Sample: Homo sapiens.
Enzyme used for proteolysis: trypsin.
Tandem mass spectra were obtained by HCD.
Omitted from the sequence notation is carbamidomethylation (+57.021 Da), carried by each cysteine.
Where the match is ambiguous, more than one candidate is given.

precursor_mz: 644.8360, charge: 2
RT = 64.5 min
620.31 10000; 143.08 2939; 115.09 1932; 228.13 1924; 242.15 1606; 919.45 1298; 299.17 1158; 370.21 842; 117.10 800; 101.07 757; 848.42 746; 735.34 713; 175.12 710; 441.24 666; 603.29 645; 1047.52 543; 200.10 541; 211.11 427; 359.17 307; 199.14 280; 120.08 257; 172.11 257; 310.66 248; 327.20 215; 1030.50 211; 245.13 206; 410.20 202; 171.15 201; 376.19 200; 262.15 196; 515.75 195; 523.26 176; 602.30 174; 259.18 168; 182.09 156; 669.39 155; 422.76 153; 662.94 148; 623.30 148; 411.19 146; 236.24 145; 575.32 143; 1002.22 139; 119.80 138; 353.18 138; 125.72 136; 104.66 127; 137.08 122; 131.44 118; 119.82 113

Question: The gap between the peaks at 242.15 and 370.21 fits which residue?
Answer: The gap amounts to 128.06; the matching residue is glutamine (Q) at residue mass 128.06.

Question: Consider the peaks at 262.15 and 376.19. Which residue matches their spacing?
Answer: The interval measures 114.04 and matches asparagine (N), residue mass 114.04.

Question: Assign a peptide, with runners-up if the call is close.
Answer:
1. [Carbamyl]-VVQALDPFNSR [99%]

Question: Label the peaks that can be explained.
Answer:
m/z 175.12: y1
m/z 262.15: y2
m/z 376.19: y3
m/z 523.26: y4
m/z 620.31: y5
m/z 310.66: y5^2
m/z 735.34: y6
m/z 848.42: y7
m/z 919.45: y8
m/z 1047.52: y9
m/z 143.08: b1
m/z 242.15: b2
m/z 370.21: b3
m/z 441.24: b4
m/z 245.13: y2-NH3
m/z 359.17: y3-NH3
m/z 602.30: y5-H2O
m/z 603.29: y5-NH3
m/z 1030.50: y9-NH3
m/z 515.75: y9-NH3^2
m/z 353.18: b3-NH3
m/z 115.09: a1
m/z 172.11: internal QA-CO
m/z 200.10: internal QA
m/z 228.13: internal VQ
m/z 299.17: internal VQA
m/z 101.07: Imm-Q
m/z 120.08: Imm-F